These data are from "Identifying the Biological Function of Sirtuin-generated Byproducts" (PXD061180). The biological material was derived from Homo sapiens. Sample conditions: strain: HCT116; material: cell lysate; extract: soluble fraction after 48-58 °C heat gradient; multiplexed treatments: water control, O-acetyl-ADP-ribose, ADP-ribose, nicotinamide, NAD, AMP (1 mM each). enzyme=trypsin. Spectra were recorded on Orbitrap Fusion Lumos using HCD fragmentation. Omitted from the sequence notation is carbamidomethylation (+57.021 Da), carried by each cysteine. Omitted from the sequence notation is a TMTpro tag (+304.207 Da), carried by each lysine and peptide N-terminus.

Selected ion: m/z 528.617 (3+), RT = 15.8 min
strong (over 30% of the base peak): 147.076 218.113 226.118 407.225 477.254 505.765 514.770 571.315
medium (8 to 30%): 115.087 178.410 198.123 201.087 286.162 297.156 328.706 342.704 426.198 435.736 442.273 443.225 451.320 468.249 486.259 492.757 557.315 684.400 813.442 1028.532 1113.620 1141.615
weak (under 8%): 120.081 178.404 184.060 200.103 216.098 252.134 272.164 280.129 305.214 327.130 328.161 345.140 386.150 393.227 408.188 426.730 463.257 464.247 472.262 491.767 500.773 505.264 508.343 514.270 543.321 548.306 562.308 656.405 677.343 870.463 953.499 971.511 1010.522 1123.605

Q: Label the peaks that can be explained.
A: 147.08: y1 +Q, 218.11: y2 +A, 443.23: y4 +PQ, 442.27: b1 +H, 571.32: b2 +E, 286.16: b2^2, 684.40: b3 +I, 342.70: b3^2, 813.44: b4 +E, 407.23: b4^2, 870.46: b5 +G, 435.74: b5^2, 971.51: b6 +T, 486.26: b6^2, 1028.53: b7 +G, 514.77: b7^2, 1141.62: b8 +L, 200.10: y2-H2O, 201.09: y2-NH3, 328.16: y3-H2O, 426.20: y4-NH3, 426.73: b5-H2O^2, 953.50: b6-H2O, 477.25: b6-H2O^2, 1010.52: b7-H2O, 505.77: b7-H2O^2, 1123.61: b8-H2O, 562.31: b8-H2O^2, 543.32: a2, 656.41: a3, 1113.62: a8, 198.12: internal PQ-CO, 216.10: internal GTG, 226.12: internal PQ, 297.16: internal PQA, 345.14: internal EGTG, 305.21: whole tag

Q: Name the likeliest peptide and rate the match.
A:
* HEIEGTGLPQAQ | 99%

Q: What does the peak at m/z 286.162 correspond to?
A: The ion b2^2 gives the peak at m/z 286.162; it corresponds to the first 2 residues (HE), charge 2+.